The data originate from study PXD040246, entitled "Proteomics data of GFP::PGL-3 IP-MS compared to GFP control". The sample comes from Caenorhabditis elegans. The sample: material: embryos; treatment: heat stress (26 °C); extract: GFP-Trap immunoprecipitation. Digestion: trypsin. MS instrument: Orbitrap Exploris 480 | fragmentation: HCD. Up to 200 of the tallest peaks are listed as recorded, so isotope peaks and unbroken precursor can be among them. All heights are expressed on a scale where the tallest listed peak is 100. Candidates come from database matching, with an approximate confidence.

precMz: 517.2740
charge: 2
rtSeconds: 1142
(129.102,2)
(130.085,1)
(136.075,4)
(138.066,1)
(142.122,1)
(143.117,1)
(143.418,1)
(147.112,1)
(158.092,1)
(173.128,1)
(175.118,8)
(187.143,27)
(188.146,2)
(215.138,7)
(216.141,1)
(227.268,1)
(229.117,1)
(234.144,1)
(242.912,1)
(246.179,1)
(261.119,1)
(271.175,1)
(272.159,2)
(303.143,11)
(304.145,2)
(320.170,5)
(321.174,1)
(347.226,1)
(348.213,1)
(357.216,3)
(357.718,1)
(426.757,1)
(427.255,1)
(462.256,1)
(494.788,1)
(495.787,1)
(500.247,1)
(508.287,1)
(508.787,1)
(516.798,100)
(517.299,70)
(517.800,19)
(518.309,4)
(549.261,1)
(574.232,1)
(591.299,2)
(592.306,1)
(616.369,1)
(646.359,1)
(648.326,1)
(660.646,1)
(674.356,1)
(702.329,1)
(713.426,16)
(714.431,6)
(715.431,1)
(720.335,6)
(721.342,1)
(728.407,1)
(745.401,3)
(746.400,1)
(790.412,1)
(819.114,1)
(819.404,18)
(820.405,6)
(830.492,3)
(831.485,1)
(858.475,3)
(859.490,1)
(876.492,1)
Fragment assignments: 147.112 = y1 +K | 246.179 = y2 +V | 347.226 = y3 +T | 462.256 = y4 +D | 591.299 = y5 +E | 720.335 = y6 +E | 819.404 = y7 +V | 215.138 = b2 +TI | 129.102 = y1-H2O | 130.085 = y1-NH3 | 702.329 = y6-H2O | 187.143 = a2 | 229.117 = internal VE | 188.146 = a2 isotope | 216.141 = b2 isotope | 592.306 = y5 isotope | 721.342 = y6 isotope | 820.405 = y7 isotope
Peptide: TIVEEDTVK
Chance of being right: 99%
Theoretical neutral mass: 1032.5339 Da; Bonds covered: 7 of 8; Source protein: Histone-lysine N-methyltransferase set-18 (set-18, Q8I4F7); Location: 312-320; Organism: Caenorhabditis elegans; Observed mass: 1032.533 Da; Order not shown by the fragments: T1-I2